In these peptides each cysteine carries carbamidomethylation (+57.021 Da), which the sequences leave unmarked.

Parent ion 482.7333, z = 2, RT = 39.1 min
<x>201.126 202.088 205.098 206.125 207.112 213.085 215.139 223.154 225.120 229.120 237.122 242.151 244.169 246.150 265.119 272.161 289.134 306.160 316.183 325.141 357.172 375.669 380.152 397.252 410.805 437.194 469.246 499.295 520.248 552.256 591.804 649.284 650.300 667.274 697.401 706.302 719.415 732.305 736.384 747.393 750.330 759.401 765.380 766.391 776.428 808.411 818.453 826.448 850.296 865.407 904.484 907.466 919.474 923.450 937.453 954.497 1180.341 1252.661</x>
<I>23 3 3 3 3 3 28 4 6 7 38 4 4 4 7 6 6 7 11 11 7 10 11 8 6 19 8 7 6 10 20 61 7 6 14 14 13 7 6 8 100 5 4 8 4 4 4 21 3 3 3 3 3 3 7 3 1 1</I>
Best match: TITPDMMR, 0.90
Mods: none | Explained intensity: 43% | Bond coverage: 4 of 7 | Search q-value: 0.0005 | Neutral mass: 963.452 Da | Order not fixed by the main ion series: T1-I2, P4-D5, M7-R8
Labelled peaks: 215.139 -> b2+ | 289.134 -> y2-NH3+ | 306.160 -> y2+ | 316.183 -> b3+ | 325.141 -> y5++ | 375.669 -> y6++ | 437.194 -> y3+ | 649.284 -> y5+ | 732.305 -> y6-H2O+ | 750.330 -> y6+

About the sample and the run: Organism: Oncorhynchus mykiss. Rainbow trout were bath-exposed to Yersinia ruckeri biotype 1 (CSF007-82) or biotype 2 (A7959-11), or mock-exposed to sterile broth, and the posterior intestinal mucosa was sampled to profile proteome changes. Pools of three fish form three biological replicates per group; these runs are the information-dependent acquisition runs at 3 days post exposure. Sample details: material: posterior intestinal mucosa; treatment: mock exposure (sterile tryptic soya broth); time: 3 days post exposure; extract: FASP tryptic digest. Digestion of the proteins employed trypsin. The experiment used TripleTOF 5600 as its mass spectrometer.